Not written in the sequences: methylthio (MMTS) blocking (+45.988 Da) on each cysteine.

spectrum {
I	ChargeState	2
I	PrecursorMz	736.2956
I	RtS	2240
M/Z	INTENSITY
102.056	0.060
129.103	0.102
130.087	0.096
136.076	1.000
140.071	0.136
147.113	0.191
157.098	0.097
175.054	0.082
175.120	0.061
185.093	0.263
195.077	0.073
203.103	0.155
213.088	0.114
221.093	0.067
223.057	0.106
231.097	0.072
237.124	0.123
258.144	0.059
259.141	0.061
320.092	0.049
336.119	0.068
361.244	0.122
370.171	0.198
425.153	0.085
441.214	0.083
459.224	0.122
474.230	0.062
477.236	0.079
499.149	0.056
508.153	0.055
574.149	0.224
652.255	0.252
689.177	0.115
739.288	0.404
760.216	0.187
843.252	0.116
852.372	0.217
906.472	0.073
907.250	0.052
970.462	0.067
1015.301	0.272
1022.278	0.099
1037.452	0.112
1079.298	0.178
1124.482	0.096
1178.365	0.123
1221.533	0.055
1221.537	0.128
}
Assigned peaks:
ion	m/z
y1+ +R	175.120
y6+	652.255
y7+ +S	739.288
y8+ +I	852.372
y10+ +GQ	1037.452
y11+ +S	1124.482
y12+ +P	1221.533
a2+	223.057
Assignment: TCPSGQISPSCGSR (99%)
Mods: only the fixed ones
Calculated mass: 1470.5724 Da
Precursor error: +2.9 ppm
Matched intensity: 20%
Backbone bonds with an ion: 7 of 13
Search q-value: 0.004
Protein match: Fibrillin-1 (Fbn1, Q61554)
Protein positions: 101-114
Organism: Mus musculus
Precursor neutral mass: 1470.577 Da
Termini: one end was not made by the enzyme

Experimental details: The material is from Mus musculus. Experimental condition: strain: C57BL/6; material: pancreas; health: normal; extract: extracellular matrix proteins. Proteins were digested with trypsin. Acquired on Q Exactive HF-X.